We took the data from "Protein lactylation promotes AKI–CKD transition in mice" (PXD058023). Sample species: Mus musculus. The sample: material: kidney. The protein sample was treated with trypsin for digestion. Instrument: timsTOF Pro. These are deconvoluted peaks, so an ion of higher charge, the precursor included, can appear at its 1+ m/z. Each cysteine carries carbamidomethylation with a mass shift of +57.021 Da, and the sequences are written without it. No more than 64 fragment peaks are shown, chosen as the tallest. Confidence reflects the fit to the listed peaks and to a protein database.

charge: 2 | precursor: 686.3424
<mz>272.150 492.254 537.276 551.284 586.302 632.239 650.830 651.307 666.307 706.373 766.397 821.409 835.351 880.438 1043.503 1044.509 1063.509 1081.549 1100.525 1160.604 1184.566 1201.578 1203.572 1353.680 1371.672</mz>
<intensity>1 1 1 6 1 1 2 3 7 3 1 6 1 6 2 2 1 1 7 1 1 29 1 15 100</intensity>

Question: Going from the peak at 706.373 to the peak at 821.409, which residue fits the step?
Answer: The match is aspartate (D): gap 115.036, residue mass 115.027.

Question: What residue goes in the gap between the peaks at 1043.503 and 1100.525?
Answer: Taking the difference yields 57.022, in agreement with glycine (G), residue mass 57.021.

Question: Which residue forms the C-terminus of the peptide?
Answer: Lysine (K)

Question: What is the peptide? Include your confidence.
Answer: AVTGYK[hydroxyisobutyryl]DPYSGK - 90%

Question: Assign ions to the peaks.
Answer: {"551.284": "y5+", "666.307": "y6+", "880.438": "y7+", "1043.503": "y8+", "1100.525": "y9+", "1201.578": "y10+", "650.830": "y11++", "492.254": "b5+", "706.373": "b6+", "821.409": "b7+", "1184.566": "y10-NH3+", "1063.509": "b9-H2O+", "1371.672": "precursor+"}